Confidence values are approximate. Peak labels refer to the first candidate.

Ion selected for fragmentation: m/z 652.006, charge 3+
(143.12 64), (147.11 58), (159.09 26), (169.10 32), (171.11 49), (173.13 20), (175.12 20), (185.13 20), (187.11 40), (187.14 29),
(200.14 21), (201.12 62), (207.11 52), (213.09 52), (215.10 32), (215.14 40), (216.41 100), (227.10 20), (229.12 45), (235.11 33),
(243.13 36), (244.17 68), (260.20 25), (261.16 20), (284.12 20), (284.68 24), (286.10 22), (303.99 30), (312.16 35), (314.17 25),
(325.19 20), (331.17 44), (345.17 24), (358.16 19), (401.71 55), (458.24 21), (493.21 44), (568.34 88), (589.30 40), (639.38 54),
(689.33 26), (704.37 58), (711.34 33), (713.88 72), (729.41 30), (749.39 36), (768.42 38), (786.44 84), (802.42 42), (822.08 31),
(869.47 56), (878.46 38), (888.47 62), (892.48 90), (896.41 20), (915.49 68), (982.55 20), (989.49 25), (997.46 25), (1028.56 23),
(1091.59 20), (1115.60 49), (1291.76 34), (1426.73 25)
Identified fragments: 147.11 y1 +K | 260.20 y2 +L | 729.41 y6 | 786.44 y7 +G | 915.49 y8 +E | 458.24 y8²⁺ | 1028.56 y9 +L | 1115.60 y10 +S | 1426.73 y13 +PDV | 713.88 y13²⁺ | 749.39 y14²⁺ +A | 215.10 b2 +VD | 215.14 y3-NH3²⁺ | 768.42 y7-H2O | 187.11 a2 | 284.12 int. APD | 312.16 int. PDV | 314.17 int. IEA | 358.16 int. DIE
Possible sequences:
1. VDIEAPDVSLEGPEGK(cm)LK [70%]
Precursor neutral mass: 1952.996 Da

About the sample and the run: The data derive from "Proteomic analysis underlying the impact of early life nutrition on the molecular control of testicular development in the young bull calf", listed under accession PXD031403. Sample: Bos taurus. Sample conditions: material: testes parenchyma. Protease used: trypsin. Mass spectrometer Q Exactive, fragmentation HCD.